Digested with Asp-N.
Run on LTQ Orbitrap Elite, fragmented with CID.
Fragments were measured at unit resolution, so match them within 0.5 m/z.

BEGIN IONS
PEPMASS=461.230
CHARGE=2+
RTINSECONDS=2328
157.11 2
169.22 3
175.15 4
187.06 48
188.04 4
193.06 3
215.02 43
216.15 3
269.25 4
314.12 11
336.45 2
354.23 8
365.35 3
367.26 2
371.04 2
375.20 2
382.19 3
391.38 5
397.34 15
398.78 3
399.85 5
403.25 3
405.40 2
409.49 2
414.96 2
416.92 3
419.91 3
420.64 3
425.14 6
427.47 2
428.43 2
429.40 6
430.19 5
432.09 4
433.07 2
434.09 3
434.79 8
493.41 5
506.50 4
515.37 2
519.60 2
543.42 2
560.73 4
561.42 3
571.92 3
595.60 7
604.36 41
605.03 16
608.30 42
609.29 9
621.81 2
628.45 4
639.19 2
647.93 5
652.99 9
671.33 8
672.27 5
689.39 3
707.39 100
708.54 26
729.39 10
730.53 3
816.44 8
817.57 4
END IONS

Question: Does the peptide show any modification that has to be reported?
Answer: No modification to report.

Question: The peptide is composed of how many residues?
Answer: 9 residues long.

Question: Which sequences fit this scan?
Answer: DVVDKATSS
Probability: 0.99

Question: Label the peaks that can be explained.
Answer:
- 175.15: y2-18
- 187.06: a2
- 193.06: y2
- 215.02: b2
- 314.12: b3
- 354.23: y7^2
- 608.30: y6
- 609.29: y6 M+1
- 628.45: b6
- 689.39: y7-18
- 707.39: y7
- 708.54: y7 M+1
- 729.39: b7
- 730.53: b7 M+1
- 816.44: b8
- 817.57: b8 M+1

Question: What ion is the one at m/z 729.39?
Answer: The ion b7 accounts for m/z 729.39: the first 7 residues (DVVDKAT), charge 1+.

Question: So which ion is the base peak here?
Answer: m/z: 707.39 | Ion: y7 | Description: the last 7 residues (VDKATSS), charge 1+

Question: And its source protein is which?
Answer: Spermidine synthase (SPBC12C2.07c, Q09741), residues 290 to 298.

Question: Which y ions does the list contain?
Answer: y2, y6 and y7.